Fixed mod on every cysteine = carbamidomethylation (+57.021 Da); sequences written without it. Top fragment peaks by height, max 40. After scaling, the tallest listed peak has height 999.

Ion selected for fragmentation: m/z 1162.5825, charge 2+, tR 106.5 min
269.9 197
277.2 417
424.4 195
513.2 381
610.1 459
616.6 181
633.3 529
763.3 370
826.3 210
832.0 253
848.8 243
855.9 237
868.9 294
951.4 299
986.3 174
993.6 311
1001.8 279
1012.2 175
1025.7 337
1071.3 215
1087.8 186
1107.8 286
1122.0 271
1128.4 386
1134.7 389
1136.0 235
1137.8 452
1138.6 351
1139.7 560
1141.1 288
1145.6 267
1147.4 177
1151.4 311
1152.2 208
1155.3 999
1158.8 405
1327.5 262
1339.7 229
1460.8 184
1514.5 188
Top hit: LYFEPLTEEDVLEIVETER
How sure: good
Modified residues: none
Formula: C105H162N22O37
Calculated monoisotopic mass: 2323.1471 Da
Mass error: +1.4 ppm
Share of listed intensity explained: 20%
Bonds covered: 7 of 18
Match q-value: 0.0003
Residues whose order the peaks leave open: L1-Y2, E4-L6, E9-D10, V11-I14, V15-R19
Peak identities: 633.3 y(5), 1087.8 y(9), 1460.8 y(12), 951.4 y(16)++, 277.2 b(2), 424.4 b(3), 763.3 b(6), 993.6 b(8)

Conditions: Material from Methylorubrum extorquens PA1 was analysed. Experimental condition: strain: PA1; material: bacterial cells. Protein digestion was performed with trypsin. Measured on Orbitrap Fusion (HCD). Fragments were measured at unit resolution, so match them within 0.5 m/z.